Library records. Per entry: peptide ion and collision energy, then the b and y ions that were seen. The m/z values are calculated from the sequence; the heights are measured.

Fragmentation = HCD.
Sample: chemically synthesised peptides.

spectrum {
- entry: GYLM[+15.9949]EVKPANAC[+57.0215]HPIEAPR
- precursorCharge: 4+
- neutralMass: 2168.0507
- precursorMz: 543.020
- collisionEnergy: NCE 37
mz         norm. int. assignment
================================
175.119    130        y1+
221.092    150        b2+
272.172    110        y2+
334.176    40         b3+
341.698    200        y6++
343.209    190        y3+
410.227    60         y7++
444.887    60         y12+++
472.251    280        y4+
487.586    50         y13+++
490.243    30         y8++
525.761    60         y9++
582.783    100        y10++
585.336    160        y5+
612.635    60         y16+++
618.301    90         y11++
666.828    400        y12++
682.388    999        y6+
730.875    150        y13++
819.447    170        y7+
979.478    100        y8+
1050.515   50         y9+
1164.558   50         y10+
}

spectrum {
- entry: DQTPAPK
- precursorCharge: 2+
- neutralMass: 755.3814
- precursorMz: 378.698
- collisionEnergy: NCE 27
mz         norm. int. assignment
================================
147.113    220        y1+
206.631    70         y4++
244.093    509        b2+
244.166    999        y2+
315.203    180        y3+
345.140    90         b3+
412.255    629        y4+
513.303    649        y5+
}

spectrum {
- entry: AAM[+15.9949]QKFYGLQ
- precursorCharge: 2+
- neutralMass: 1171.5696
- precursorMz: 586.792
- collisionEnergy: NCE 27
mz         norm. int. assignment
================================
143.081    50         b2+
147.076    999        y1+
260.160    150        y2+
290.117    70         b3+
317.182    80         y3+
418.175    60         b4+
457.215    40         b8++
480.245    70         y4+
513.758    30         b9++
515.755    160        y8++
546.270    50         b5+
551.273    50         y9++
627.314    40         y5+
693.339    80         b6+
755.409    100        y6+
856.402    130        b7+
883.467    130        y7+
913.424    210        b8+
1026.508   310        b9+
1030.503   60         y8+
}

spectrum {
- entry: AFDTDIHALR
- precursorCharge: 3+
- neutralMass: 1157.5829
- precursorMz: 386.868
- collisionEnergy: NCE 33
mz         norm. int. assignment
================================
175.119    400        y1+
219.113    70         b2+
248.653    619        y4++
288.203    130        y2+
305.195    240        y5++
359.240    689        y3+
362.709    120        y6++
413.233    140        y7++
470.746    140        y8++
496.299    999        y4+
609.383    360        y5+
724.410    330        y6+
825.458    110        y7+
940.485    60         y8+
}

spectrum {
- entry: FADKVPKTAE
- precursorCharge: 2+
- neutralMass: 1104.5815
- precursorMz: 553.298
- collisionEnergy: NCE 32
mz         norm. int. assignment
================================
148.060    200        y1+
219.098    90         y2+
219.113    170        b2+
320.145    70         y3+
334.140    130        b3+
386.732    70         y7++
444.253    230        b8++
448.240    60         y4+
462.235    190        b4+
479.771    270        b9++
545.293    999        y5+
561.303    500        b5+
644.361    310        y6+
658.356    30         b6+
772.456    110        y7+
786.451    40         b7+
887.499    290        b8+
958.536    100        b9+
}

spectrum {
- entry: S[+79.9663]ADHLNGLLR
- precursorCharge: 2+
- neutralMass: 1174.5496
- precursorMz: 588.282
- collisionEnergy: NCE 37
mz         norm. int. assignment
================================
175.119    519        y1+
288.203    110        y2+
411.751    400        y7++
458.309    240        y4+
469.264    100        y8++
491.129    30         b4+
572.352    999        y5+
685.436    819        y6+
822.494    240        y7+
937.521    40         y8+
}

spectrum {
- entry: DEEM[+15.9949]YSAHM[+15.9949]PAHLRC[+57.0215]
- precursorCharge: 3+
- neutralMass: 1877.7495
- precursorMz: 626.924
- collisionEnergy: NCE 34
mz         norm. int. assignment
================================
179.048    529        y1+
245.077    659        b2+
293.150    90         y4++
328.668    20         y5++
335.150    100        y2+
374.119    280        b3+
377.195    130        y6++
448.234    170        y3+
450.713    100        y7++
519.242    210        y8++
521.155    70         b4+
554.761    130        y9++
563.694    20         b9++
585.293    300        y4+
598.277    230        y10++
656.330    80         y5+
679.808    260        y11++
753.382    999        y6+
817.847    60         y13++
900.418    100        y7+
1037.477   20         y8+
}

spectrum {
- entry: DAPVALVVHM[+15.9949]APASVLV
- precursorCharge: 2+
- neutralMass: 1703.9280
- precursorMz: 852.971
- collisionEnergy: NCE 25
mz         norm. int. assignment
================================
231.170    500        y2+
284.124    76         b3+
330.239    76         y3+
383.193    91         b4+
417.271    61         y4+
454.230    182        b5+
525.276    45         b10++
560.795    333        b11++
567.314    197        b6+
585.361    439        y6+
609.321    272        b12++
644.840    999        b13++
666.382    166        b7+
688.356    620        b14++
737.890    257        b15++
759.939    45         y15++
765.451    106        b8+
794.432    333        b16++
902.509    30         b9+
940.492    61         y9+
1039.560   91         y10+
1049.545   45         b10+
1120.582   923        b11+
1138.629   76         y11+
1251.713   30         y12+
1288.672   121        b13+
1322.750   30         y13+
1375.704   76         b14+
1474.772   91         b15+
}

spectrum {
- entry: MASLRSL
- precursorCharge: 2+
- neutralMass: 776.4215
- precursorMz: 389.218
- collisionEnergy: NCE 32
mz         norm. int. assignment
================================
132.102    20         y1+
203.085    100        b2+
219.134    20         y2+
290.117    10         b3+
375.235    80         y3+
488.319    100        y4+
575.351    969        y5+
646.388    999        y6+
}

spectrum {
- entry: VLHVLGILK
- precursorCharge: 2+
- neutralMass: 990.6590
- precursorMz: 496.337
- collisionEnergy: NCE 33
mz         norm. int. assignment
================================
147.113    270        y1+
213.160    60         b2+
260.197    170        y2+
350.219    390        b3+
373.281    20         y3+
390.261    999        y7++
430.302    100        y4+
446.803    220        y8++
449.287    100        b4+
543.386    290        y5+
562.371    40         b5+
619.393    180        b6+
642.455    400        y6+
732.477    140        b7+
779.514    340        y7+
845.561    20         b8+
892.598    40         y8+
}

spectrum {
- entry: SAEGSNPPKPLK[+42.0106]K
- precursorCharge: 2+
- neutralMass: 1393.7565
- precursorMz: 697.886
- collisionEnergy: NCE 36
mz         norm. int. assignment
================================
147.113    120        y1+
159.076    310        b2+
288.119    50         b3+
317.218    300        y2+
345.140    30         b4+
425.281    240        y7++
527.355    629        y4+
554.330    90         y10++
618.851    50         y11++
655.450    90         y5+
752.503    260        y6+
849.556    999        y7+
963.599    100        y8+
1050.631   40         y9+
1107.652   100        y10+
}

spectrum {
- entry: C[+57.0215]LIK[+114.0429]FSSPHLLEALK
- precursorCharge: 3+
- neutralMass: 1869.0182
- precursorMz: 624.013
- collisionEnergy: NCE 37
mz         norm. int. assignment
================================
147.113    759        y1+
260.197    280        y2+
274.122    999        b2+
331.234    240        y3+
387.206    230        b3+
412.255    200        y7++
460.277    170        y4+
460.782    250        y8++
547.814    80         y10++
573.361    270        y5+
621.348    120        y11++
686.445    260        y6+
742.417    200        y12++
823.504    210        y7+
920.556    500        y8+
1007.588   170        y9+
1094.620   360        y10+
1241.689   350        y11+
}